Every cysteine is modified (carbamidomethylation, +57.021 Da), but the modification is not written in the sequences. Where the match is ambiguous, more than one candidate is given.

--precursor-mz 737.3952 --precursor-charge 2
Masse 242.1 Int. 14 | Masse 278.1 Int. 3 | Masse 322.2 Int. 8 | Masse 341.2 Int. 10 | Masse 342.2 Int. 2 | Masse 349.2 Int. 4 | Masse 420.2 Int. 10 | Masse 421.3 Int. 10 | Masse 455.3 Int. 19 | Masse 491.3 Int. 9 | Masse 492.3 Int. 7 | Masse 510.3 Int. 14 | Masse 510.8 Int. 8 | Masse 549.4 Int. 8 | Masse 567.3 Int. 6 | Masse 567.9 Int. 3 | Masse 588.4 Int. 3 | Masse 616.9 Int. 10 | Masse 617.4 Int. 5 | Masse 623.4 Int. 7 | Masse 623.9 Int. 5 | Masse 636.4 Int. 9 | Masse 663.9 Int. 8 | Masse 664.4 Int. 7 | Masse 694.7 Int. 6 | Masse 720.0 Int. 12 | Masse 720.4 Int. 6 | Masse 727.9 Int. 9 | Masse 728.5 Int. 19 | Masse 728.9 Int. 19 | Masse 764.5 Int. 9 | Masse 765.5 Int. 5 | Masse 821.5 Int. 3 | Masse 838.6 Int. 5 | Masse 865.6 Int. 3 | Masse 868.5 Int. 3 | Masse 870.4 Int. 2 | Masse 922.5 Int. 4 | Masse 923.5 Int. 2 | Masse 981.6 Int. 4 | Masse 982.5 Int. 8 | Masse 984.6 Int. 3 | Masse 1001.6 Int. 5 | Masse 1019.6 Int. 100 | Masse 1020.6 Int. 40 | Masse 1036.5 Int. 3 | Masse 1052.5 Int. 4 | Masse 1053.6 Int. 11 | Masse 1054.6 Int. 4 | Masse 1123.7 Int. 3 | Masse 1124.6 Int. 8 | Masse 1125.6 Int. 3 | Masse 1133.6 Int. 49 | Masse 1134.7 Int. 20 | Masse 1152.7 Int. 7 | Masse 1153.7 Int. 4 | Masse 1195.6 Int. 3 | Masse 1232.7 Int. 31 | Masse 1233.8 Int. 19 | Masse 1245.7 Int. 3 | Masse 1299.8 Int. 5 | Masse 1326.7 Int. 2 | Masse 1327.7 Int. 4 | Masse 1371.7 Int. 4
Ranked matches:
#1 IQVNPGTQSGAVFR | 99%
Chemical formula: C64H104N20O20
Precursor mass error: +1.5 ppm
Share of listed intensity explained: 71%
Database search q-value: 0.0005
From protein: Chaperone protein DnaJ (BAE30_05965, A0A1E7YX84)
Observed mass: 1472.776 Da
Residues whose order the peaks leave open: I1-Q2
Labelled peaks: 242.1 is b(2), 322.2 is y(2), 341.2 is b(3), 421.3 is y(3), 455.3 is b(4), 492.3 is y(4), 510.3 is y(10)^2+, 549.4 is y(5), 567.3 is y(11)^2+, 616.9 is y(12)^2+, 636.4 is y(6), 728.5 is p-18^2+, 764.5 is y(7), 765.5 is y(7) isotope, 821.5 is b(8)-17, 838.6 is b(8), 865.6 is y(8), 922.5 is y(9), 923.5 is y(9) isotope, 982.5 is b(10), 1001.6 is y(10)-18, 1019.6 is y(10), 1020.6 is y(10) isotope, 1036.5 is b(11)-17, 1053.6 is b(11), 1054.6 is b(11) isotope, 1124.6 is a(12), 1133.6 is y(11), 1152.7 is b(12), 1153.7 is b(12) isotope, 1232.7 is y(12), 1233.8 is y(12) isotope, 1299.8 is b(13)

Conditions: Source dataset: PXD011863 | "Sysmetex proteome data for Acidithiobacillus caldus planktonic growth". Sample source (organism): Acidithiobacillus caldus. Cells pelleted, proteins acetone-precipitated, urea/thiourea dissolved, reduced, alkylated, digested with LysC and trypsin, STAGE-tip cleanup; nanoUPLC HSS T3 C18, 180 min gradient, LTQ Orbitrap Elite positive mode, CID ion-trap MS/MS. Sample conditions: material: planktonic cells. enzyme=trypsin. The spectra were recorded on LTQ Orbitrap Elite. Fragments were measured at unit resolution, so match them within 0.5 m/z.